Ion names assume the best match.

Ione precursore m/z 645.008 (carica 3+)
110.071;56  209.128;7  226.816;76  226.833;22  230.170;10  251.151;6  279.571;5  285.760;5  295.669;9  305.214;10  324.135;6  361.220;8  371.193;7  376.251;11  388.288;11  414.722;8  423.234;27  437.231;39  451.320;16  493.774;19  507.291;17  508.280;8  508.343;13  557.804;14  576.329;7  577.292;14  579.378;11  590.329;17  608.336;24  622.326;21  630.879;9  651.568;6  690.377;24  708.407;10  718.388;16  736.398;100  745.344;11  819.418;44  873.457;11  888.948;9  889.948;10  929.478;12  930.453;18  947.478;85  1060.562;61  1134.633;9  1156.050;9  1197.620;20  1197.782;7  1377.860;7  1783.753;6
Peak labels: 361.22 y3; 577.29 y5; 690.38 y6; 819.42 y7; 947.48 y8; 1060.56 y9; 1197.62 y10; 376.25 b1; 507.29 b2; 608.34 b3; 736.40 b4; 873.46 b5; 437.23 b5++; 493.77 b6++; 557.80 b7++; 622.33 b8++; 930.45 y8-NH3; 590.33 b3-H2O; 718.39 b4-H2O; 708.41 a4; 251.15 int. HL; 371.19 int. LQE; 110.07 imm(H); 305.21 whole tag
Peptide: (tmtpro)-AMTQHLQEISESVR
Chance of being right: 0.99
PTMs: a TMTpro tag on the N-terminus
Explained intensity: 66%
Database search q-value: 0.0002
Observed mass: 1932.002 Da

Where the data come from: Cleaved with trypsin. The instrument in this experiment was Orbitrap Fusion Lumos.